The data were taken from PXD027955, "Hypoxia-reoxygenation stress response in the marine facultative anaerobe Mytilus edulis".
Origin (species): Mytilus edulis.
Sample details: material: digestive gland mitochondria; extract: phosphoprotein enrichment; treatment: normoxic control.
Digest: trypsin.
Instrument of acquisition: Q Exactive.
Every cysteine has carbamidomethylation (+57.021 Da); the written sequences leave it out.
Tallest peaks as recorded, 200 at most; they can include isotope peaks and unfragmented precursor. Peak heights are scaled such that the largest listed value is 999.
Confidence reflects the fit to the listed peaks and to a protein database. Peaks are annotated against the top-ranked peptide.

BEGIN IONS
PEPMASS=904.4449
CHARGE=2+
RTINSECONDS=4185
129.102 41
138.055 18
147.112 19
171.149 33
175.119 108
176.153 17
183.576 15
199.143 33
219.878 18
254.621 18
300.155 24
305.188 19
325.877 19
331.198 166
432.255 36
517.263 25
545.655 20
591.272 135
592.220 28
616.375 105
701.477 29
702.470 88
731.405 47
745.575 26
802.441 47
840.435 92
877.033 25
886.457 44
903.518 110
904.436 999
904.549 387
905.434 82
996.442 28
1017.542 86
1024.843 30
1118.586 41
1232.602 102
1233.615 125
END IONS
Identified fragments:
175.119  y1
432.255  y4
616.375  y6
731.405  y7
802.441  y8
1017.542  y10
1118.586  y11
1232.602  y12
199.143  b2
886.457  y9-17
171.149  a2
300.155  DAL internal
1233.615  y12 isotope
Candidate peptides:
#1 VVETM(+15.99)NTNTADALGLSR - 99%
Theoretical neutral mass: 1806.8782 Da | Intensity explained: 25% | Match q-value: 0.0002 | Protein match: PRKCA-binding protein (MEDL_6599, A0A8S3Q4N6) | Location: 194-210 | Species: Mytilus edulis